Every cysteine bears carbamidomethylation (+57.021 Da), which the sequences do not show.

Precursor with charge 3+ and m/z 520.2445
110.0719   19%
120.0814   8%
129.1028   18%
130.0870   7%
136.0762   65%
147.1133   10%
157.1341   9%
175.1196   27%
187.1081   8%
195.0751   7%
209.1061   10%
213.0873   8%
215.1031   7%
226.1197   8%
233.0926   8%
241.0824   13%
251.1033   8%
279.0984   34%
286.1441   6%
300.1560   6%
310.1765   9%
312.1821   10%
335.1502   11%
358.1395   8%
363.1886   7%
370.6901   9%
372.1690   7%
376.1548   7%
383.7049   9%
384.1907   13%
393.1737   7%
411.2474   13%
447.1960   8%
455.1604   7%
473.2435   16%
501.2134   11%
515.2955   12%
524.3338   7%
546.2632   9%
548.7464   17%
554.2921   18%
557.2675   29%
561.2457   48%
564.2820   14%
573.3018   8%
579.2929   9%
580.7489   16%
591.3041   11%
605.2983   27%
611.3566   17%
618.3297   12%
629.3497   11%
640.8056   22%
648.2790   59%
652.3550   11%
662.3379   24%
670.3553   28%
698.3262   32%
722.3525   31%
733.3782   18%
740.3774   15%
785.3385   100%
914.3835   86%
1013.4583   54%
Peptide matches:
- VDALM(ox)VEHSPECR - probable, 90%
Modifications: oxidation on M5 | Monoisotopic mass: 1557.6916 Da | Intensity explained: 42% | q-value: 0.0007 | Protein: fructose-bisphosphatase (BN1205_004290, A0A0F7VES8) | Protein positions: 357-369 | Taxon: Toxoplasma gondii | Precursor neutral mass: 1557.712 Da | Residues whose order the peaks leave open: V1-D2, P10-E11
Fragment ions:
785.3385	y6
914.3835	y7
648.2790	y5
1013.4583	y8
561.2457	y4
175.1196	y1
110.0719	imm H
548.7464	y9-CH4SO(2+)
580.7489	y9(2+)
335.1502	y2
546.2632	b5
187.1081	a2
447.1960	internal-DALM(ox)
215.1031	b2
393.1737	y6(2+)
376.1548	internal-M(ox)VE
300.1560	internal-DAL
286.1441	b3

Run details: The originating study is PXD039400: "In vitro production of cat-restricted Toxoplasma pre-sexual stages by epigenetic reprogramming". Species listed for the study: Homo sapiens and Toxoplasma gondii RH. Sample conditions: strain: RH AP2XII-1 mAID / AP2XI-2 mAID; material: infected human foreskin fibroblast cells; genotype: AP2XII-1 and AP2XI-2 conditional double knockdown (auxin-inducible degron); treatment: indole-3-acetic acid (AP2 depletion); time: 48 h; medium: DMEM with 10% fetal bovine serum. Digestion was done with trypsin. Data acquired on Q Exactive HF.